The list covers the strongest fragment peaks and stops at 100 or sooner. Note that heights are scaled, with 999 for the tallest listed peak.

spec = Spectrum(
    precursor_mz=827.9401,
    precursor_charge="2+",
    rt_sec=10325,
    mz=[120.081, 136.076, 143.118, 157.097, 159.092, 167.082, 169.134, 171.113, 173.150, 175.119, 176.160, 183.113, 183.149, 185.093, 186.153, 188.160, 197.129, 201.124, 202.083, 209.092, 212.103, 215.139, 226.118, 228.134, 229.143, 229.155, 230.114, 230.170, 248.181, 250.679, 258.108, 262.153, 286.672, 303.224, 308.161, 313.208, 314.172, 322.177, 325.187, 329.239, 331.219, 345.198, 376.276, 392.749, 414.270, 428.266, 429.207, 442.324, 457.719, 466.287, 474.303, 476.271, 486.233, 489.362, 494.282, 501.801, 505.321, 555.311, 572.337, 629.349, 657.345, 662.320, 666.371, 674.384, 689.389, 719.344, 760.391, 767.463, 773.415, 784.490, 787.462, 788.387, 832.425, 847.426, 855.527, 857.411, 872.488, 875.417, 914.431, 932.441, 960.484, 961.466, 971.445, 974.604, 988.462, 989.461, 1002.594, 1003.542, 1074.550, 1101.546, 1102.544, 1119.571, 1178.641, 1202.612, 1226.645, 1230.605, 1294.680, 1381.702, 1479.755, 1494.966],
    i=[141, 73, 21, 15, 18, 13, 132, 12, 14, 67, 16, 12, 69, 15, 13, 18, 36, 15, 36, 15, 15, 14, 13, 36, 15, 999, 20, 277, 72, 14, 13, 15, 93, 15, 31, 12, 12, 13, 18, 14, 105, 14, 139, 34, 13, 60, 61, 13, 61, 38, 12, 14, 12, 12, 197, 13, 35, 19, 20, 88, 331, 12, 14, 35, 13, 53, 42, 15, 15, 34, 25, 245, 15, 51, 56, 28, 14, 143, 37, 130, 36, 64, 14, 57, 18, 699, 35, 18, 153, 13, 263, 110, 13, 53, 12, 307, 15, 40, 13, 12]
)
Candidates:
1) [TMT6plex]-TYYMSGGLQPVPI (99%)
Chemical formula: C74[13C]4H120N15[15N]O21S
Calculated monoisotopic mass: 1653.8639 Da
Species: Homo sapiens
Specificity: one end was not made by the enzyme
Order not shown by the fragments: P10-V11, P12-I13
Fragment ions: y2 = 229.16, b1 = 331.22, b2 = 494.28, b3 = 657.35, b4 = 788.39, b5 = 875.42, b6 = 932.44, b7 = 989.46, b8 = 1102.54, b9 = 1230.61, b2-H2O = 476.27, b5-H2O = 857.41, b6-H2O = 914.43, b7-H2O = 971.45, a1 = 303.22, a2 = 466.29, a3 = 629.35, a4 = 760.39, a5 = 847.43, a7 = 961.47, a8 = 1074.55, a9 = 1202.61, internal GL-CO = 143.12, internal PV-CO = 169.13, internal GL = 171.11, internal PV = 197.13, internal SGG = 202.08, internal QP = 226.12, internal GGL = 228.13, internal QPV = 325.19, immonium Y = 136.08, tag ion = 230.17

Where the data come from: Species sampled: Homo sapiens. Sample details: material: lung tissue; clinical group: never-smoker lung adenocarcinoma without EGFR or ALK alteration; extract: tryptic peptides, high-pH reversed-phase fraction, global proteome; fraction: 9. Proteolysis: trypsin. MS/MS on Q Exactive, fragmentation by HCD.